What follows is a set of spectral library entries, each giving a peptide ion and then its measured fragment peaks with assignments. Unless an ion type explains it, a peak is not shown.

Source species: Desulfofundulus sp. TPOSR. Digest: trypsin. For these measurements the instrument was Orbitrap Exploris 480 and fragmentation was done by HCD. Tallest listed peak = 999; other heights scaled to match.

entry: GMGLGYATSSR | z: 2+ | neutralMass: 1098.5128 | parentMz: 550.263
mass;norm. int.;Annotation
104.054;22;imm(M)
112.088;19;imm(R-NH3)
136.076;101;imm(Y)
161.075;175;a2
175.120;117;y1
189.070;151;b2
228.136;24;int. GLG
246.092;300;b3
262.152;17;y2
349.186;32;y3
433.210;20;y4-NH3
447.229;36;y9-H2O++
450.233;129;y4
503.258;21;y5-H2O
521.270;326;y5
684.334;226;y6
723.342;29;y7-H2O
724.335;25;y7-NH3
741.355;999;y7
854.442;76;y8
893.453;37;y9-H2O
911.462;385;y9
ID confidence: 90%

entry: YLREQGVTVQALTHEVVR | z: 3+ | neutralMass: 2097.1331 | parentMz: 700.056
mass;norm. int.;Annotation
101.072;330;imm(Q)
110.072;640;imm(H)
136.077;382;imm(Y)
175.120;549;y1
320.180;277;y5++
370.708;245;y6++
374.196;224;b6++
427.251;275;y7++
465.246;373;b8-H2O++
474.255;378;b8++
502.298;223;y4
514.781;225;b9-H2O++
518.285;387;y9-NH3++
527.296;234;int. LREQ
587.818;243;b10++
623.333;353;b11++
639.363;570;y5
694.052;203;precursor-H2O+++
694.389;585;precursor-NH3+++
740.411;999;y6
747.381;228;b6
846.453;484;b7
853.490;698;y7
854.435;684;b15-H2O++
924.530;835;y8
929.481;289;b8-H2O
947.500;657;b8
1046.568;510;b9
1052.584;534;y9
1151.648;154;y10
1174.628;179;b10
1245.646;191;b11
ID confidence: 99%

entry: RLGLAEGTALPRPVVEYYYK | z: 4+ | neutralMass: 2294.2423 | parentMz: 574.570
mass;norm. int.;Annotation
102.055;506;imm(E)
129.103;272;y1-H2O
130.087;155;y1-NH3
131.082;87;int. GT-CO
136.076;999;imm(Y)
141.067;58;int. GT-H2O
147.114;312;y1
159.077;68;int. GT
173.094;90;int. TA
201.088;89;int. AE
240.100;300;int. AEG-H2O
254.163;81;int. PR
258.111;163;int. AEG
310.177;364;y2
320.694;50;b6++
327.216;214;b3
390.724;134;b8-H2O++
426.243;96;b9-H2O++
440.301;885;b4
483.345;212;a5
511.337;952;b5
570.067;121;precursor-H2O++++
570.320;102;precursor-NH3++++
612.388;153;a6
636.306;146;y4
640.381;415;b6
648.346;48;y10-H2O++
648.832;51;y10-NH3++
678.396;68;int. PRPVVE
697.403;293;b7
749.412;531;y12++
780.439;156;b8-H2O
781.431;53;b8-NH3
798.448;97;b8
799.936;116;y13++
800.437;127;y13++ M+1
821.486;151;b16-H2O++
828.451;360;y14++
851.473;53;b9-H2O
869.489;232;b9
883.963;179;y15-H2O++
884.460;258;y15-NH3++
892.962;51;y15++
1060.535;75;y8
ID confidence: 99%